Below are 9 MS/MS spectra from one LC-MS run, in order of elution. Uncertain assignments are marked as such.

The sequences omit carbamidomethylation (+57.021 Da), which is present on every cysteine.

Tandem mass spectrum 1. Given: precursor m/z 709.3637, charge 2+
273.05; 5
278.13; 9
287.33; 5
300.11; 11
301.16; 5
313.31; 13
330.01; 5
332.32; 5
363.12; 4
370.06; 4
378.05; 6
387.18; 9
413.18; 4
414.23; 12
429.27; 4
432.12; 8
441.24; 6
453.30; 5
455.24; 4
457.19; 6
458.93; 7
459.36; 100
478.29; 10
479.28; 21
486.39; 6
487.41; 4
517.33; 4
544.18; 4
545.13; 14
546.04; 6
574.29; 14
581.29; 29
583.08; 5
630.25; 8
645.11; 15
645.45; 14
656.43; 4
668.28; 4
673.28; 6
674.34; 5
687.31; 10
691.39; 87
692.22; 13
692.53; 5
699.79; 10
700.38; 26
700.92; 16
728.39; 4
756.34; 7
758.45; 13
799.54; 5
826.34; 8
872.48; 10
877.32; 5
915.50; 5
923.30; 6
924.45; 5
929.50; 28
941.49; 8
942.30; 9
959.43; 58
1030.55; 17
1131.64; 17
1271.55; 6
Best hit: TGQTTGNLADPSKK (prob. 99%)
Precursor error: -5.7 ppm
Explained intensity: 43%
Backbone bonds with an ion: 10 of 13
Precursor neutral mass: 1416.713 Da
Marked peaks: y4 at 459.36, y5 at 574.29, y6 at 645.45, y7 at 758.45, y8 at 872.48, y9 at 929.50, y10 at 1030.55, y11 at 1131.64, y12²⁺ at 630.25, b10 at 959.43, b13 at 1271.55, y4-H2O at 441.24, b8-NH3 at 756.34, b9-H2O at 826.34, b10-H2O at 941.49, p-H2O²⁺ at 700.38

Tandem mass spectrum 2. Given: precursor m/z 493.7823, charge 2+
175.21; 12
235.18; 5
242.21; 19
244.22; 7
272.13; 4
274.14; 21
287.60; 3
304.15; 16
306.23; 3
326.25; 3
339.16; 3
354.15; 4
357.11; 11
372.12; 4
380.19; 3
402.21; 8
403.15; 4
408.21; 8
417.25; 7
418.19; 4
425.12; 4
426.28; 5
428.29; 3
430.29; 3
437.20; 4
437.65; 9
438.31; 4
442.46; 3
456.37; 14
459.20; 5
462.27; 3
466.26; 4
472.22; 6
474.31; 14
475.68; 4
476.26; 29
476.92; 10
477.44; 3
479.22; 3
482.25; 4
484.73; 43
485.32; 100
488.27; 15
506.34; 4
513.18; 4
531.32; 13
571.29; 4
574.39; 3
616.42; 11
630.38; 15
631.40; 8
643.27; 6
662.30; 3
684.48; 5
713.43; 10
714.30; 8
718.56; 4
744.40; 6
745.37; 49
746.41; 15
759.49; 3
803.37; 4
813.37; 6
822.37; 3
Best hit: LKDGVAEVR (prob. 90%)
Precursor error: -5.7 ppm
Explained intensity: 37%
Backbone bonds with an ion: 5 of 8
Precursor neutral mass: 985.550 Da
Marked peaks: y1 at 175.21, y2 at 274.14, y4 at 474.31, y6 at 630.38, y7 at 745.37, b2 at 242.21, b3 at 357.11, b7 at 713.43, y4-H2O at 456.37, b3-H2O at 339.16, p-H2O²⁺ at 484.73, y6 13C at 631.40, y7 13C at 746.41

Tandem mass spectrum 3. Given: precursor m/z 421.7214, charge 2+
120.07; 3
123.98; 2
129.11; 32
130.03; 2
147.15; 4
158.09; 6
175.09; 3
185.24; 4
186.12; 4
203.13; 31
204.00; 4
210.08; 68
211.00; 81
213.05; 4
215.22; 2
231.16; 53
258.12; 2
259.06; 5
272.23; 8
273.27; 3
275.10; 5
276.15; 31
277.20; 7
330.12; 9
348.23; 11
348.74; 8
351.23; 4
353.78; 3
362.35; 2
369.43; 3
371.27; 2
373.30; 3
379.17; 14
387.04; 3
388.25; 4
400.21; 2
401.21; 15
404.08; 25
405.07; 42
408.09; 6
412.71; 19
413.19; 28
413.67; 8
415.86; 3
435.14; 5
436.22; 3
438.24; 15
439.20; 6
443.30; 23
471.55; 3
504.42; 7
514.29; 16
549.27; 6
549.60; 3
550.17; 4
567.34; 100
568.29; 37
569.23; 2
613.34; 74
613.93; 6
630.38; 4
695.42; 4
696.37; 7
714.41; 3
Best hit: FKESFGK (prob. 90%); or GAFYKEK (prob. 5%)
Another sequence also explains some of the peaks.
Precursor error: -6.1 ppm
Explained intensity: 36%
Backbone bonds with an ion: 5 of 6
Precursor neutral mass: 841.428 Da
Marked peaks for the first candidate: y1 at 147.15, y3 at 351.23, y4 at 438.24, y5 at 567.34, y6 at 695.42, y6²⁺ at 348.23, b2 at 276.15, b3 at 405.07, b6 at 696.37, y1-H2O at 129.11, y2-H2O at 186.12, y5-H2O at 549.27, b2-H2O at 258.12, b2-NH3 at 259.06, b3-NH3 at 388.25, p-H2O²⁺ at 412.71, y5 13C at 568.29

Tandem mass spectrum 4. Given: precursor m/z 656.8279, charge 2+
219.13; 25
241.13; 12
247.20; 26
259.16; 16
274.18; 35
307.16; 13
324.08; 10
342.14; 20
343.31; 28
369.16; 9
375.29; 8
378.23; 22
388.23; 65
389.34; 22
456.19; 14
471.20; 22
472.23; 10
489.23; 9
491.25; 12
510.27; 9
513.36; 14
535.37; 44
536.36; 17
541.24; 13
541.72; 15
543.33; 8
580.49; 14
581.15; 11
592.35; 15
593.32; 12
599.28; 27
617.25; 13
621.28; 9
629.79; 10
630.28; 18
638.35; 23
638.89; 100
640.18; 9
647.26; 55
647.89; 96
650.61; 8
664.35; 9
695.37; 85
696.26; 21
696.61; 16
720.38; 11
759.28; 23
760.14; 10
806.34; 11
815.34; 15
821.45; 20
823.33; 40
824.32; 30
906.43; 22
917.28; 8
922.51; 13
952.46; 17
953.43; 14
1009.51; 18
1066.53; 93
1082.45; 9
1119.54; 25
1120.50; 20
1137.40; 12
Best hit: FVGSTTQTLACK (prob. 99%)
Precursor error: -6.1 ppm
Explained intensity: 25%
Backbone bonds with an ion: 9 of 11
Precursor neutral mass: 1311.641 Da
Marked peaks: y2 at 307.16, y3 at 378.23, y4 at 491.25, y5 at 592.35, y6 at 720.38, y7 at 821.45, y8 at 922.51, y9 at 1009.51, y10 at 1066.53, b2 at 247.20, a2 at 219.13, p-H2O²⁺ at 647.89

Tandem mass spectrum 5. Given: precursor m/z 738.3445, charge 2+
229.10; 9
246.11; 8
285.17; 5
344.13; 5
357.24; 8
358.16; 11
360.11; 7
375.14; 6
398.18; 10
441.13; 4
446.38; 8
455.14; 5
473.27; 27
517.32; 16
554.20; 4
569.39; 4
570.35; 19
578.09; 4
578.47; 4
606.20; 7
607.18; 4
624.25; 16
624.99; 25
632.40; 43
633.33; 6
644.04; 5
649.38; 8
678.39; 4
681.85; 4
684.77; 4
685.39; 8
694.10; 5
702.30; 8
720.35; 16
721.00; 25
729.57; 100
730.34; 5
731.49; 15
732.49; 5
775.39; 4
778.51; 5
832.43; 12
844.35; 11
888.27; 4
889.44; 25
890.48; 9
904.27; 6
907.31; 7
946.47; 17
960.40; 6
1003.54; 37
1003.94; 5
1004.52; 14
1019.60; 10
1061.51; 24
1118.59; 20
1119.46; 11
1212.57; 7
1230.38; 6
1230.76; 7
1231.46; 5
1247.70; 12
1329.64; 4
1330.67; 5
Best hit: IDEDGGGTVDAAEVK (prob. 99%)
Precursor error: -2.9 ppm
Explained intensity: 60%
Backbone bonds with an ion: 14 of 14
Precursor neutral mass: 1474.674 Da
Marked peaks: y2 at 246.11, y3 at 375.14, y4 at 446.38, y5 at 517.32, y6 at 632.40, y7 at 731.49, y8 at 832.43, y9 at 889.44, y10 at 946.47, y11 at 1003.54, y12 at 1118.59, y13 at 1247.70, y13²⁺ at 624.25, y14²⁺ at 681.85, b2 at 229.10, b3 at 358.16, b4 at 473.27, b9 at 844.35, b14 at 1329.64, b4-H2O at 455.14, b13-H2O at 1212.57, y3-H2O or y7-H2O²⁺ at 357.24, p-H2O²⁺ at 729.57, y6 13C at 633.33, y7 13C at 732.49, y9 13C at 890.48, y12 13C at 1119.46

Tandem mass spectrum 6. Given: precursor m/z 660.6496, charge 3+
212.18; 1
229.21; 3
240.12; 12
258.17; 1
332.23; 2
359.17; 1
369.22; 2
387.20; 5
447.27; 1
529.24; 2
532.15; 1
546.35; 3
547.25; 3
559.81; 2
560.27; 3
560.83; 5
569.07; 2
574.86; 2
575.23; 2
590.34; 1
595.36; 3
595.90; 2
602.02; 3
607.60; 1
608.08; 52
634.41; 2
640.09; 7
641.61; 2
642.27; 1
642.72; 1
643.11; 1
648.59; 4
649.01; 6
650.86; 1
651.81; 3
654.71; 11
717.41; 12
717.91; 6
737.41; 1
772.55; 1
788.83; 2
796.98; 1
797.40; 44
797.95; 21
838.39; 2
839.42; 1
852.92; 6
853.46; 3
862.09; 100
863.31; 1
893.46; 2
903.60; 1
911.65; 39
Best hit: GTVECDEASQMLIVDGKK (prob. 99%)
Precursor error: -3.5 ppm
Explained intensity: 73%
Backbone bonds with an ion: 6 of 17
Precursor neutral mass: 1978.927 Da
Marked peaks: y5 at 546.35, y11²⁺ at 595.36, y13²⁺ at 717.41, y14²⁺ at 797.40, y15²⁺ at 862.09, y15³⁺ at 575.23, y16²⁺ at 911.65, y16³⁺ at 608.08, b4 at 387.20, y15-H2O²⁺ at 852.92, b3-H2O at 240.12, b4-H2O at 369.22, p-H2O³⁺ at 654.71

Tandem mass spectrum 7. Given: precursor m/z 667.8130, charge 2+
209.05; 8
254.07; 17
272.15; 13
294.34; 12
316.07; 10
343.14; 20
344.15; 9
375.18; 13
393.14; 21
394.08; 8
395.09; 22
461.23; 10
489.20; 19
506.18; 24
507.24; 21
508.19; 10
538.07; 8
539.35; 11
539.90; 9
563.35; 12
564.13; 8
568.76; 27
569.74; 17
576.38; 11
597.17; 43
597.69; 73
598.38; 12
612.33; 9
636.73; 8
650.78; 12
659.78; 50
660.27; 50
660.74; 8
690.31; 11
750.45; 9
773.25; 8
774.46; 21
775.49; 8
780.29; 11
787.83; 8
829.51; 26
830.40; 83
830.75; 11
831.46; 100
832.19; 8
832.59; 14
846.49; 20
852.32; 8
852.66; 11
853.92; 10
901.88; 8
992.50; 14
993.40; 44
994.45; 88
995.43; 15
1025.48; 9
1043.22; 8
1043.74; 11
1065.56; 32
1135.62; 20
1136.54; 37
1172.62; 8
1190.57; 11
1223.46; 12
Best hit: ISAAYGSFDEFK (prob. 90%)
Precursor error: -5.7 ppm
Explained intensity: 15%
Backbone bonds with an ion: 6 of 11
Precursor neutral mass: 1333.611 Da
Marked peaks: y2 at 294.34, y4 at 538.07, y7 at 829.51, y8 at 992.50, b3 at 272.15, b4 at 343.14, b5 at 506.18, b6 at 563.35, b3-H2O at 254.07, p-NH3²⁺ at 659.78

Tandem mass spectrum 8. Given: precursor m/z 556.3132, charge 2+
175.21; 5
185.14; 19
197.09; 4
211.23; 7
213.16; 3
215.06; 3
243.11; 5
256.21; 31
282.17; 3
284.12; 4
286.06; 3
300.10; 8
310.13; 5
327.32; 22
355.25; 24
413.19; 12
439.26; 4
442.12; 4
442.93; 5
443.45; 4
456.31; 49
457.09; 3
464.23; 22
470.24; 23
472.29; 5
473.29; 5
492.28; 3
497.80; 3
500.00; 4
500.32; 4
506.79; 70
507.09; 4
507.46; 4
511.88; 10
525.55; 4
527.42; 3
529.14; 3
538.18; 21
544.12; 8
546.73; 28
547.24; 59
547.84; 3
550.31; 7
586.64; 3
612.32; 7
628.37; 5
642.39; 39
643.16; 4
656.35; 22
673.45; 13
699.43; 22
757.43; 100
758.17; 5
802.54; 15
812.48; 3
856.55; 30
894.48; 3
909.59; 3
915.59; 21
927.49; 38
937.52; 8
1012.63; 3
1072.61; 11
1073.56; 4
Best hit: LDAVAWPALR (prob. 60%); or LADVAWPALR (prob. 35%)
The peaks leave doubt about the order of one residue pair.
Precursor neutral mass: 1110.612 Da
Marked peaks for the first candidate: y1 at 175.21, y4 at 456.31, y5 at 642.39, y7 at 812.48, b3 at 300.10, b5 at 470.24, b6 at 656.35, b9 at 937.52, y4-NH3 at 439.26, b2-H2O at 211.23, b3-H2O at 282.17, a6 at 628.37, p-H2O²⁺ at 547.24

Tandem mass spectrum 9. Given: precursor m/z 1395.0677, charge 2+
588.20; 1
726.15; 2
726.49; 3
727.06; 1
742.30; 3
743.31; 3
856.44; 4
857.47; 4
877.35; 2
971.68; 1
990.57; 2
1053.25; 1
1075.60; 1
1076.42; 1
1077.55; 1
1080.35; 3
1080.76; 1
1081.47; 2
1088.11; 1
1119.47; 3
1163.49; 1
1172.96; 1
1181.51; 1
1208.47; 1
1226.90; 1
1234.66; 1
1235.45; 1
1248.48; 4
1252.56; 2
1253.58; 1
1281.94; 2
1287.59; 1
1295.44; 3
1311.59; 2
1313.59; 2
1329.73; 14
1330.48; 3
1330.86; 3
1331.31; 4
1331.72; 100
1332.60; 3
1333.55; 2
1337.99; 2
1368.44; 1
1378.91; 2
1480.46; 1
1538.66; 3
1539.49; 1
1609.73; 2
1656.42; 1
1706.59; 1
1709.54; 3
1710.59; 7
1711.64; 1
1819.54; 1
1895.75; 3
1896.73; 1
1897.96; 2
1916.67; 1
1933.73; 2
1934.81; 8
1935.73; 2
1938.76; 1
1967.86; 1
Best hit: DLHAECPAWTAGGECYDNPGFMYK (prob. 90%)
Precursor error: -5.3 ppm
Explained intensity: 8%
Backbone bonds with an ion: 5 of 23
Precursor neutral mass: 2788.121 Da
Marked peaks: y6 at 742.30, y7 at 856.44, y15 at 1709.54, y16 at 1895.75, b6 at 726.49, b9 at 1080.35, y16 13C at 1896.73

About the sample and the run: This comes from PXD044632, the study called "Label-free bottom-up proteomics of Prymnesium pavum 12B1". The sample originates from Prymnesium parvum. Conditions of this sample: strain: 12B1; material: lyophilized cell pellet; extract: tryptic peptides (urea/SDS lysate). Proteolysis was carried out with trypsin. Which instrument and fragmentation? Orbitrap Fusion and CID. Fragment m/z values are accurate only to about 0.5.